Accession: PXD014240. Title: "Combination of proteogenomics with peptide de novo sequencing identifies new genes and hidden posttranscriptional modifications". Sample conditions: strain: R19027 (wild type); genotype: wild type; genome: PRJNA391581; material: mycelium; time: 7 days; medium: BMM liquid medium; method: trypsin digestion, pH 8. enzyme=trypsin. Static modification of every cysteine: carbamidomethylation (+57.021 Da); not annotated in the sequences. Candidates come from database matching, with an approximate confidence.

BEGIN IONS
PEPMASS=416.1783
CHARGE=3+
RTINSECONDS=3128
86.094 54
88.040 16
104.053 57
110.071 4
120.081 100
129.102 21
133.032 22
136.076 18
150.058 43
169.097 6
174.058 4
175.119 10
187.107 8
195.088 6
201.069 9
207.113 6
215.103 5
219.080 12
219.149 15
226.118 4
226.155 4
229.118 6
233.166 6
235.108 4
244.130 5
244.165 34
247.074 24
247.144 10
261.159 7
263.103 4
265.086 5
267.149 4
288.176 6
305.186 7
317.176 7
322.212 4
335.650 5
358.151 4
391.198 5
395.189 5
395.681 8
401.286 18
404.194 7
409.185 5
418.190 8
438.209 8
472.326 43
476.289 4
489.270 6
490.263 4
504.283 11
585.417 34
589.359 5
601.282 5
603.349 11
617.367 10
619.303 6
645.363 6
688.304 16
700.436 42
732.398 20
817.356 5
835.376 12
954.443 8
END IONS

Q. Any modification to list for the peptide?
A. No modifications to list.

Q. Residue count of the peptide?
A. It has 10 residues.

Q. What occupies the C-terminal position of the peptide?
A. Methionine (M).

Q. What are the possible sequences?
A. DKGHYSFFDM (99%)

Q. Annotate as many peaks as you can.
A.
88.040	a1
104.053	immonium M
110.071	immonium H
120.081	immonium F
136.076	immonium Y
150.058	y1
226.118	b2-H2O
244.130	b2
247.074	y2-H2O
265.086	y2
335.650	b6-H2O++
358.151	GHY internal
409.185	b7-H2O++
418.190	b7++
438.209	b4
601.282	b5
688.304	b6
817.356	b7-H2O
835.376	b7

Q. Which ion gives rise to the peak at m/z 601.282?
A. For m/z 601.282, the assignment is b5: the first 5 residues (DKGHY), charge 1+.